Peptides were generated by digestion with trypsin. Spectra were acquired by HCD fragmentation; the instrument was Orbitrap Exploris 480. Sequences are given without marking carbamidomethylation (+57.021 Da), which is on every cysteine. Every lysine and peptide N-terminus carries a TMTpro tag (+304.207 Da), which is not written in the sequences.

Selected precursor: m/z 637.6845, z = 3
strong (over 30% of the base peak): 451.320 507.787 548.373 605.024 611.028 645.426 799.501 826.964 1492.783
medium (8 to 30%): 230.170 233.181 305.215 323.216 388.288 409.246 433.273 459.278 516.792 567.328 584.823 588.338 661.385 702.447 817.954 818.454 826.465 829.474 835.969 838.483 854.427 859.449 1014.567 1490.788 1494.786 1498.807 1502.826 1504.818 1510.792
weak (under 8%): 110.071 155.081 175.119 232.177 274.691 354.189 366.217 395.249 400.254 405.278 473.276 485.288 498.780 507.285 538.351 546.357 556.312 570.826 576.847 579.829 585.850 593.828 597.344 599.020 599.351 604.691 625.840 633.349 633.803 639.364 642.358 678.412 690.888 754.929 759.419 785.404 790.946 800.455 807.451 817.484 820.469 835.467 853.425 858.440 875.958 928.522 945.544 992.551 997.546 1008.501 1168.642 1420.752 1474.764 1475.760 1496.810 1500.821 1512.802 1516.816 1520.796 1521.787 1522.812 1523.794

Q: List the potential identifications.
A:
1. QLDRQS[Phospho]PGPPK (99%)

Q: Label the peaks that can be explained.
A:
155.081,internal PG
274.691,y2^2
305.215,tag ion
323.216,y3^2
400.254,y5^2
405.278,a1
409.246,b4^2
433.273,b1
451.320,y1
473.276,b5^2
507.787,b6-98^2
546.357,b2
548.373,y2
556.312,b7-98^2
576.847,y8-98^2
584.823,b8-98^2
605.024,prec-98^3
633.349,b9-98^2
645.426,y3
661.385,b3
702.447,y4
799.501,y5
800.455,b4-17
817.484,b4
928.522,b5-17
945.544,b5
1014.567,b6-98
1168.642,b8-98

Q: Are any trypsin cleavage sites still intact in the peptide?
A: Total missed: 1 (after R4).

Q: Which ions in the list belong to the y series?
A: y1, y2, y3, y4 and y5.

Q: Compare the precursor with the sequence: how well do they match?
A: Error +2.3 ppm vs. calculated m/z 637.6830.

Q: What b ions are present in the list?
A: b1, b2, b3, b4 and b5.